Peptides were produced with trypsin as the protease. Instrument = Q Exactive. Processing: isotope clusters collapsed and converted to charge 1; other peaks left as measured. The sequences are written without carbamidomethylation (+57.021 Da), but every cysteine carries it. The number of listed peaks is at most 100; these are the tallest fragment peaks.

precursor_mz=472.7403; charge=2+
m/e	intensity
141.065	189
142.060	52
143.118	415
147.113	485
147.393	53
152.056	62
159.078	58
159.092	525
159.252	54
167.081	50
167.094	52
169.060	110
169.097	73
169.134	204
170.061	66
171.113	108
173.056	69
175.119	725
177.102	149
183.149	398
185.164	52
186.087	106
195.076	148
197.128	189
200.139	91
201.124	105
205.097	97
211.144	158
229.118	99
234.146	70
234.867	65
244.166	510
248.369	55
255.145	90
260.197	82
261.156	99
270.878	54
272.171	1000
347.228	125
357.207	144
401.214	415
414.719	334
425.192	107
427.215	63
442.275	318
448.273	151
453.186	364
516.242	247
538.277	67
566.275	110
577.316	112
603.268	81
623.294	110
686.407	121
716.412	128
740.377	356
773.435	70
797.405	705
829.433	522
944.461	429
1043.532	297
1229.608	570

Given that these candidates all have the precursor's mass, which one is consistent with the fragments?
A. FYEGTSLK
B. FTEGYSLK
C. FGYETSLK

C; FGYETSLK. Matched b and y fragment ions: 5 for A, 4 for B and 8 for C.

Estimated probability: 99%
Annotation: 797.405 -> y7, 147.113 -> y1, 740.377 -> y6, 448.273 -> y4, 177.102 -> a2, 347.228 -> y3, 577.316 -> y5, 205.097 -> b2, 260.197 -> y2